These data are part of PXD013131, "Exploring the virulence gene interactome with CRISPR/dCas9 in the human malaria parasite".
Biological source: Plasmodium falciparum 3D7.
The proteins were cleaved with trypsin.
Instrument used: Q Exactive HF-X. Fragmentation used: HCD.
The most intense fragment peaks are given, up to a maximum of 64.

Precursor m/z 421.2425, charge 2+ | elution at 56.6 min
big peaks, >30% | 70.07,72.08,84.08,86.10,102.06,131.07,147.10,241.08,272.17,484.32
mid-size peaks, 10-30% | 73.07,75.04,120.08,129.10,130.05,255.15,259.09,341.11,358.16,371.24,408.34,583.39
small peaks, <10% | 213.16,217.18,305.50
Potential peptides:
1) [Acetyl]-SEVIVPR: almost certain, 99%
Modifications: acetylation on the N-terminus
Elemental formula: C37H64N10O12
Precursor error: -0.1 ppm
Intensity explained: 70%
Backbone bonds with an ion: 5 of 6
Measured neutral mass: 840.470 Da
Residues whose order the peaks leave open: P6-R7
Identified fragments: {"70.07": "imm. P", "72.08": "imm. V", "86.10": "imm. L/I", "102.06": "a1", "130.05": "b1", "213.16": "int. VI", "241.08": "b2-H2O", "255.15": "y2-NH3", "259.09": "b2", "272.17": "y2", "358.16": "b3", "371.24": "y3", "484.32": "y4", "583.39": "y5"}